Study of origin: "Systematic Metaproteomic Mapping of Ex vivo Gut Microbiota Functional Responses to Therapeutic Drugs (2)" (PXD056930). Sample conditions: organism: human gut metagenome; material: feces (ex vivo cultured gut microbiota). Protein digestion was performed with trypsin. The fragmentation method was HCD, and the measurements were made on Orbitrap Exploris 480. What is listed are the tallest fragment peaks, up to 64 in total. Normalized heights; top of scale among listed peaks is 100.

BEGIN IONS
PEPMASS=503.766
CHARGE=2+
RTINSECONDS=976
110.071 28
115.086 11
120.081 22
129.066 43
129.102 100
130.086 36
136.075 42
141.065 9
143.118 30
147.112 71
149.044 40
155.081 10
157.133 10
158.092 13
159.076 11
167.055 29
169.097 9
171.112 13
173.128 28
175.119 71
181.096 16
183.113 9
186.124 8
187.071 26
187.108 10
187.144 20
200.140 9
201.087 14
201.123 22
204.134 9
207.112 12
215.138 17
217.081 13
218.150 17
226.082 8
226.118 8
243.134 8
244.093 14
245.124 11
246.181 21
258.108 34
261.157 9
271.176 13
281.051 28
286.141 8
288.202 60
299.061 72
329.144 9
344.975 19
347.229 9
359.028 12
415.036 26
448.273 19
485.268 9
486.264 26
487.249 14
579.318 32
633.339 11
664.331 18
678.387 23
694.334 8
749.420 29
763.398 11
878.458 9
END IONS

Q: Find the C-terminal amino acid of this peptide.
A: Lysine (K).

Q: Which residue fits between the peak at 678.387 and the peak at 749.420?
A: That is a gap of 71.033, so it matches alanine (A) (residue mass 71.037).

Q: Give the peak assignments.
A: 147.112 y1+ | 246.181 y2+ | 347.229 y3+ | 448.273 y4+ | 579.318 y5+ | 678.387 y6+ | 749.420 y7+ | 878.458 y8+ | 129.066 b2+ | 258.108 b3+ | 329.144 b4+ | 129.102 y1-H2O+ | 130.086 y1-NH3+

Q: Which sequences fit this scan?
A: AGEAVMTTVK
Match probability: 0.99

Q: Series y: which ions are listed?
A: y1, y2, y3, y4, y5, y6, y7 and y8.

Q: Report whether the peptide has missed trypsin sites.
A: It has none.

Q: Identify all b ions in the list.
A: b2, b3 and b4.

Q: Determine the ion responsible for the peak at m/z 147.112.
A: It is y1+ at m/z 147.112: the last residue (K), charge 1+.